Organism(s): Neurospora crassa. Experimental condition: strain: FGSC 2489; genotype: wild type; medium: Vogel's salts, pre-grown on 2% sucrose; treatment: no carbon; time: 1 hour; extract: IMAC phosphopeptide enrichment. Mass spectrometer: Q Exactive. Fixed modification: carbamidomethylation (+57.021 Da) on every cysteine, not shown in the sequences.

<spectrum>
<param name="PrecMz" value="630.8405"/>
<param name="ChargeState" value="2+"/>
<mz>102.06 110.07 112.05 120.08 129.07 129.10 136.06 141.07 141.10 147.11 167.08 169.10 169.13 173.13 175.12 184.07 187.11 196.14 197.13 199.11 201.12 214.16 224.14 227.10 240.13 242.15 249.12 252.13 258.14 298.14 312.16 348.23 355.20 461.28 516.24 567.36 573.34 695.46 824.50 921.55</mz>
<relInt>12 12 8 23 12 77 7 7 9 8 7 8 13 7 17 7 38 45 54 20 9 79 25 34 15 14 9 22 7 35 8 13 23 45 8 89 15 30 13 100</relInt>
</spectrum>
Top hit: QLPEKPLLS(ph)R (confidence 0.99)
Modifications: phosphorylation on S9
Elemental formula: C53H94N15O18P
Theoretical neutral mass: 1259.6639 Da
Matched intensity: 55%
Bonds covered: 2 of 9
Neutral mass: 1259.666 Da
Order not fixed by the main ion series: Q1-L2, P3-S9
Peak identities:
y1 175.12
b2 242.15
y5-H3PO4 567.36
y6-H3PO4 695.46
y6-H3PO4^2+ 348.23
y7-H3PO4 824.50
y8-H3PO4 921.55
y8-H3PO4^2+ 461.28
b2-H2O 224.14
a2 214.16
int(PE-CO) 199.11
int(PE) 227.10
int(EK-H2O) 240.13
int(EK) 258.14
int(PEK) 355.20
imm(E) 102.06